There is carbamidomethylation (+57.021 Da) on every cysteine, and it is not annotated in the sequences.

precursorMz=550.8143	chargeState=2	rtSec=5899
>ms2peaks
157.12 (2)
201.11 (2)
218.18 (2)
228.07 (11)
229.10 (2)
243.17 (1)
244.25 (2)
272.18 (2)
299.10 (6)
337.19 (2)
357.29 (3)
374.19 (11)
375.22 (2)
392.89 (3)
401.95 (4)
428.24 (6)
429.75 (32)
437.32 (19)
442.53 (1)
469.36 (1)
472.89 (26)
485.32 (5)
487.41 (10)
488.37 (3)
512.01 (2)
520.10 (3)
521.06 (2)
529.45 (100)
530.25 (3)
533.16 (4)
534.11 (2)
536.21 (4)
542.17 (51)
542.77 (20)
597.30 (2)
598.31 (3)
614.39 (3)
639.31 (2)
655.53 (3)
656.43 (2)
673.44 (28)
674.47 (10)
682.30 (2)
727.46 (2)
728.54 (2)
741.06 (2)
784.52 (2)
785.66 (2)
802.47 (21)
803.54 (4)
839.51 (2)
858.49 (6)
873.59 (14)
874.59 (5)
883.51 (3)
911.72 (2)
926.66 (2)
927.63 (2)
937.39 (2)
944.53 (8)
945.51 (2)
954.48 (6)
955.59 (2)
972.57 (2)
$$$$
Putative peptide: (carb)-LAAEWLRAK 90%
Chemical formula: C50H81N15O13
Error: +0.2 ppm
Bonds covered: 8 of 8
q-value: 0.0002
From protein: UPF0173 metal-dependent hydrolase YtkL (ytkL, Q795U4)
Location: 179-187
Species: Bacillus subtilis
Matched peaks:
542.17 precursor-H2O++
673.44 y5
472.89 y8++
802.47 y6
542.77 precursor-NH3++
437.32 y7++
873.59 y7
374.19 y3
228.07 b2
487.41 y4
674.47 y5 iso1
944.53 y8
299.10 b3
954.48 b8
428.24 b4
874.59 y7 iso1
401.95 y6++
803.54 y6 iso1
883.51 b7
357.29 y3-NH3
488.37 y4 iso1
614.39 b5
337.19 y5++
727.46 b6
157.12 b1
945.51 y8 iso1
955.59 b8 iso1
375.22 y3 iso1

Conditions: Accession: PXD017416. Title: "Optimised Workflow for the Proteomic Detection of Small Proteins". Organism: Bacillus subtilis subsp. subtilis str. 168. Sample conditions: strain: 168 trp+; material: cells; extract: Lys-C digest; method: LTQ Orbitrap Elite, CID. The peptide ions were fragmented by CID. Fragment tolerance: 0.5 m/z.